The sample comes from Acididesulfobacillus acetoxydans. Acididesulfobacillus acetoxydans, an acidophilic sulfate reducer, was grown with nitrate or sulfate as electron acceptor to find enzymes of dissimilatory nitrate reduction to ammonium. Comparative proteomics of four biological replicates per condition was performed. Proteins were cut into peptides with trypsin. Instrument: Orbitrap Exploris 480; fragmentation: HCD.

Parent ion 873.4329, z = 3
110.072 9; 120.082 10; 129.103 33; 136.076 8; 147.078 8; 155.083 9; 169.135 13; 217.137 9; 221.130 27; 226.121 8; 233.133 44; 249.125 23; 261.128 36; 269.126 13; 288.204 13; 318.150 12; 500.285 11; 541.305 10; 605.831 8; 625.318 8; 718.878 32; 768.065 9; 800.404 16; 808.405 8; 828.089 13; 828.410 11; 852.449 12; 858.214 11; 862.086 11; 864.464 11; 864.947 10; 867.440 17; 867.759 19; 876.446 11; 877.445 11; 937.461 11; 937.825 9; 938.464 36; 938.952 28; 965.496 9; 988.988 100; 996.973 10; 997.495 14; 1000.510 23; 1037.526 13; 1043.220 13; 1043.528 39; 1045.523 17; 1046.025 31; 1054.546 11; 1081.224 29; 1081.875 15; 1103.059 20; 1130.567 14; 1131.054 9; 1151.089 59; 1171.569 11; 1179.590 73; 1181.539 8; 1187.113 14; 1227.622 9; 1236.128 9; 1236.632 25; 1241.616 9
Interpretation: M[+15.9949]LGPNITEFYPEEMPNLPPRTR (fairly high)
Mass error: +3.8 ppm; Matched intensity: 51%; Bonds covered: 10 of 21; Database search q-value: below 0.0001; Species: Acididesulfobacillus acetoxydans; Stretches of unproven order: P4-N5, E8-F9, P11-E12, M14-R22
Peak assignments:
120.082: Imm-F
136.076: Imm-Y
155.083: internal GP
233.133: a_2
261.128: b_2
269.126: internal GPN
318.150: b_3
541.305: y_9^2
605.831: y_10^2
718.878: y_12^2
800.404: y_13^2
864.947: y_14-H2O^2
867.440: parent-H2O^3
867.759: parent-NH3^3
938.464: y_15^2
988.988: y_16^2
1045.523: y_17^2
1046.025: y_17^2 isotope
1151.089: y_19^2
1179.590: y_20^2
1227.622: y_21-NH3^2
1236.128: y_21^2
1236.632: y_21^2 isotope